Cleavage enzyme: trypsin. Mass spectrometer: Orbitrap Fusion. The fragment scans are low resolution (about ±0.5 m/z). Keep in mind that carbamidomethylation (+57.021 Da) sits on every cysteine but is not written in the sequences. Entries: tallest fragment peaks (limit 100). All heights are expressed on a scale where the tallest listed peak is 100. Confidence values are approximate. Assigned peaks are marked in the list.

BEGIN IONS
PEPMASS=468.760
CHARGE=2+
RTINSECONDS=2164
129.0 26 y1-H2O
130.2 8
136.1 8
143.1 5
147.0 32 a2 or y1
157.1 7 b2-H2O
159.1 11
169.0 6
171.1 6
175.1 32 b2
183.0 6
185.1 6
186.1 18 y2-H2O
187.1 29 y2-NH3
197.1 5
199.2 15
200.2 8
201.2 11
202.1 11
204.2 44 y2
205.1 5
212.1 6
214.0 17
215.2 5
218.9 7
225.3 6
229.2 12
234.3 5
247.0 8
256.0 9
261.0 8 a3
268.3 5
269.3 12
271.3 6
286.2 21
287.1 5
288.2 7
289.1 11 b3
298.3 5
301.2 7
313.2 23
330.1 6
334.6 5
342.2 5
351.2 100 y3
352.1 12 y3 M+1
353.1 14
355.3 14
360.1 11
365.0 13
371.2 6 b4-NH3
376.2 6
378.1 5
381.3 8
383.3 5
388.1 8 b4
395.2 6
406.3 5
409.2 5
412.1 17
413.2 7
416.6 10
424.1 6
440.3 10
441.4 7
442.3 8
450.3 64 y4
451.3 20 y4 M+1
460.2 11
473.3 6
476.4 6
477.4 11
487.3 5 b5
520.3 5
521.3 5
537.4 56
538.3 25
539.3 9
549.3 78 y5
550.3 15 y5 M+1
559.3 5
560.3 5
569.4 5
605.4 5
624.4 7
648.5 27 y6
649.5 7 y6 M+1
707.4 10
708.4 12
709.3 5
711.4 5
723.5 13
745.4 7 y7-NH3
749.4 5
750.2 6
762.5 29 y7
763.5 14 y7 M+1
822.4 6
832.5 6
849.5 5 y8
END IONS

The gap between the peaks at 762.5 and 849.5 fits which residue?
Observed difference: 87.0. Matching residue: serine (S). Residue mass: 87.0.

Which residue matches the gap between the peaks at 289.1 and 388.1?
The gap equals 99.0 and corresponds to valine (V), which has a residue mass of 99.1.

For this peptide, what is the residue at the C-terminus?
Lysine, written K.

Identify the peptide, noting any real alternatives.
SSNVVVFGK [0.99]

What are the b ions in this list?
b2, b3, b4 and b5.

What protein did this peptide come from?
CRS2-associated factor 1, chloroplastic (At2g20020, Q9SL79), residues 647 to 655 (not unique: other genes encoding it, 1).

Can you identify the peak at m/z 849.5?
The m/z 849.5 peak is y8, meaning the last 8 residues (SNVVVFGK), charge 1+.